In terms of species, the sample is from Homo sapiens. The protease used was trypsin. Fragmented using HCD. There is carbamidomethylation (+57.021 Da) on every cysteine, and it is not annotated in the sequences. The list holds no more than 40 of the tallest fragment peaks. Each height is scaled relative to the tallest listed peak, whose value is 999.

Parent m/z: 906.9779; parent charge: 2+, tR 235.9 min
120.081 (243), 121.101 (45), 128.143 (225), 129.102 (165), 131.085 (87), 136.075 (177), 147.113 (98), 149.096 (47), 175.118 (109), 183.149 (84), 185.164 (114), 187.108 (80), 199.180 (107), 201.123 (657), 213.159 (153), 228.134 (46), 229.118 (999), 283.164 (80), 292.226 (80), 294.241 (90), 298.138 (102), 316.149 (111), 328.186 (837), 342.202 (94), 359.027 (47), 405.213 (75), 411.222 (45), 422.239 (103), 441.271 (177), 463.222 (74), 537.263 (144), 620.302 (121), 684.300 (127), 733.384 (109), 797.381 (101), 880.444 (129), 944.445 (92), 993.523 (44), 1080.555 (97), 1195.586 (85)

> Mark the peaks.
147.113 is y1 +K | 422.239 is y3 +QF | 537.263 is y4 +D | 684.300 is y5 +M[Oxidation] | 797.381 is y6 +I | 944.445 is y7 +F | 229.118 is b2 +DL | 328.186 is b3 +V | 441.271 is b4 +L | 129.102 is y1-H2O | 405.213 is y3-NH3 | 620.302 is y5-CH4SO | 733.384 is y6-CH4SO | 201.123 is a2 | 185.164 is int. LV-CO | 213.159 is int. LV | 298.138 is int. IDS-H2O | 316.149 is int. IDS | 342.202 is int. LID | 120.081 is imm(F)

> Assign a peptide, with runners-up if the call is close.
1. DLVLIDSLFIM[Oxidation]DQFK (secure)

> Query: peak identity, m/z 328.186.
m/z 328.186 is identified as b3, representing the first 3 residues (DLV), charge 1+.

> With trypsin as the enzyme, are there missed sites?
No site was missed.

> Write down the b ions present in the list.
b2, b3 and b4.